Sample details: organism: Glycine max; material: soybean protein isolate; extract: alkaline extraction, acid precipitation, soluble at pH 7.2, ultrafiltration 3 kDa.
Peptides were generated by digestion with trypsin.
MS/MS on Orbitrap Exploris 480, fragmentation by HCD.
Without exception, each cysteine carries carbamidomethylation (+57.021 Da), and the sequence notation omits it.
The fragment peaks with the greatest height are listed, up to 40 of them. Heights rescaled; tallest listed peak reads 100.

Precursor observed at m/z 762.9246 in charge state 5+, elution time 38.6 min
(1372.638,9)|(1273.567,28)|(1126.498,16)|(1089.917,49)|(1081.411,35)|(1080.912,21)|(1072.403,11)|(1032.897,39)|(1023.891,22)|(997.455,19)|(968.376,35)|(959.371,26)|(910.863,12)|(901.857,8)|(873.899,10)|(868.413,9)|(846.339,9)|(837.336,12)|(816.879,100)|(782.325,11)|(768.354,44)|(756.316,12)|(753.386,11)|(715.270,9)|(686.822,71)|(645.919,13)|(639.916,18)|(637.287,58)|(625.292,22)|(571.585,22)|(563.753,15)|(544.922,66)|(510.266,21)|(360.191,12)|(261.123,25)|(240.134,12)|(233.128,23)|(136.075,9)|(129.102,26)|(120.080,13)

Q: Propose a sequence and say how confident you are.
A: {"EKEEEHQEQHEEEEDENPYVFEEDKDFSTR": "90%"}

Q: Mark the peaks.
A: 510.27 y4, 625.29 y5, 753.39 y6, 868.41 y7, 997.46 y8, 1126.50 y9, 563.75 y9^2, 1273.57 y10, 637.29 y10^2, 1372.64 y11, 686.82 y11^2, 768.35 y12^2, 816.88 y13^2, 544.92 y13^3, 873.90 y14^2, 782.33 b6, 846.34 b13^2, 910.86 b14^2, 968.38 b15^2, 645.92 b15^3, 1032.90 b16^2, 1089.92 b17^2, 240.13 b2-H2O, 837.34 b13-H2O^2, 901.86 b14-H2O^2, 959.37 b15-H2O^2, 1023.89 b16-H2O^2, 1080.91 b17-H2O^2, 1081.41 b17-NH3^2, 233.13 PY-CO internal, 261.12 PY internal, 360.19 PYV internal, 120.08 imm(F), 136.08 imm(Y)

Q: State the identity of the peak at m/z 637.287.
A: The ion y10^2 gives the peak at m/z 637.287; it corresponds to the last 10 residues (FEEDKDFSTR), charge 2+.

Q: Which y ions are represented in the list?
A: y4, y5, y6, y7, y8, y9, y10, y11, y12, y13 and y14.

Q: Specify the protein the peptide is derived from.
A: Cupin type-1 domain-containing protein (GLYMA_02G145700, I1JF86, Glycine max), residues 98 to 127 (other genes whose proteins hold it: 2).

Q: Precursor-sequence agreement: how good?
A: The calculated m/z equals 762.9218; accordingly, the error equals +3.7 ppm.